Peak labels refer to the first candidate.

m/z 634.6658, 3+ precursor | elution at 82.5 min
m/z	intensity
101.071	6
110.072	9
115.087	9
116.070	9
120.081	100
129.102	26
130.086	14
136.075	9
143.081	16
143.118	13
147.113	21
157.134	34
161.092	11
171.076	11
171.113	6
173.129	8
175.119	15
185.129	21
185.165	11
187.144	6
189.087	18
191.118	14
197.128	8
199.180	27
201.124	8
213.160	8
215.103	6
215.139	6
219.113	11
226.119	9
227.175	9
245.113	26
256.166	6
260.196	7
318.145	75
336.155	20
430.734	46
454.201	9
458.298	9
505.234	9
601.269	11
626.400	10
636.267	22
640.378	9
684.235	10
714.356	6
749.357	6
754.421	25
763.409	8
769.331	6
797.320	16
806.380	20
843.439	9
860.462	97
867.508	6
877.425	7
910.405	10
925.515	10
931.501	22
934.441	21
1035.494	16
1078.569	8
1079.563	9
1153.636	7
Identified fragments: [(175.119, "y1"), (505.234, "y4"), (636.267, "y5"), (749.357, "y6"), (806.380, "y7"), (877.425, "y8"), (934.441, "y9"), (1035.494, "y10"), (640.378, "b5"), (754.421, "b6"), (867.508, "b7"), (1153.636, "b11"), (191.118, "b3-H2O++"), (1079.563, "b10-NH3"), (101.071, "imm. Q")]
Best hit: LRELQNLTGAGIMNSER [confident, 99%]
Mods: none | Theoretical neutral mass: 1900.9789 Da | Matched intensity: 18% | Bond coverage: 10 of 16 | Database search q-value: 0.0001 | Source protein: Vinculin (DPMN_012852, A0A9D4N7T8)

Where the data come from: Sample origin: Dreissena rostriformis bugensis. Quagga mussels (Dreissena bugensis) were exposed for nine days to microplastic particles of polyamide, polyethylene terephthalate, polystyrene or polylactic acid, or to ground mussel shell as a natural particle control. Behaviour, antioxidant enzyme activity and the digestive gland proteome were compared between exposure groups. Protein cleavage by trypsin. The spectra were recorded on Q Exactive HF-X.